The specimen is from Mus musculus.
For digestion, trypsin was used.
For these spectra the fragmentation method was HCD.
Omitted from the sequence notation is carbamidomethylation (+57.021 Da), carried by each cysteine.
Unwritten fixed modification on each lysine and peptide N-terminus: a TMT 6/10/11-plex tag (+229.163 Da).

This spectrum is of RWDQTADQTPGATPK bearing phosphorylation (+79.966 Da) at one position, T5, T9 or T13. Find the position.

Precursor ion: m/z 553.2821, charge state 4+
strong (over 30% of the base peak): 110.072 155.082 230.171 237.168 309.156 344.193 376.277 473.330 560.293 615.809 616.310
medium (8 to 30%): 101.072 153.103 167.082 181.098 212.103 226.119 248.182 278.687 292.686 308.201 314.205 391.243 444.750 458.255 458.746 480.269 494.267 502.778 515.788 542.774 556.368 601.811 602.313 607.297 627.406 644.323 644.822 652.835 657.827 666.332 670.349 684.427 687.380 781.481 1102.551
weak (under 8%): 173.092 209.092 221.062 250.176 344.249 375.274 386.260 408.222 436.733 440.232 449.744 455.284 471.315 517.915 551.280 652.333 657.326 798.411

The observation of y(6)^2 at 440.232 and b(9)^2 at 666.332 is consistent with T13 and inconsistent with T9. Judged by b(5)^2 at 458.746, b(8)^2 at 615.809 and b(7) at 1102.551, the fit is to T13 and not to T5. Site = T13; peptide = RWDQTADQTPGAT(+79.97)PK.

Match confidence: confident, 99%
Assigned peaks: 473.330 = y(2); 376.277 = y(1); 230.171 = cleaved tag; 344.193 = b(3)^2; 616.310 = b(8)^2 M+1; 615.809 = b(8)^2; 155.082 = PG internal; 237.168 = y(2)^2; 391.243 = y(6)-H3PO4^2; 101.072 = imm. Q; 556.368 = y(3)-H3PO4; 458.746 = b(5)^2; 781.481 = y(6)-H3PO4; 684.427 = y(5)-H3PO4; 687.380 = b(3); 1102.551 = b(7); 494.267 = b(6)^2; 627.406 = y(4)-H3PO4; 226.119 = PGA internal; 314.205 = y(4)-H3PO4^2; 666.332 = b(9)^2; 657.827 = b(9)-H2O^2 M+1; 607.297 = b(8)-NH3^2; 278.687 = y(3)-H3PO4^2; 670.349 = b(3)-NH3; 542.774 = b(7)-H2O^2; 798.411 = b(4)-NH3; 657.326 = b(9)-H2O^2; 440.232 = y(6)^2; 449.744 = b(5)-H2O^2; 408.222 = b(4)^2; 173.092 = TA internal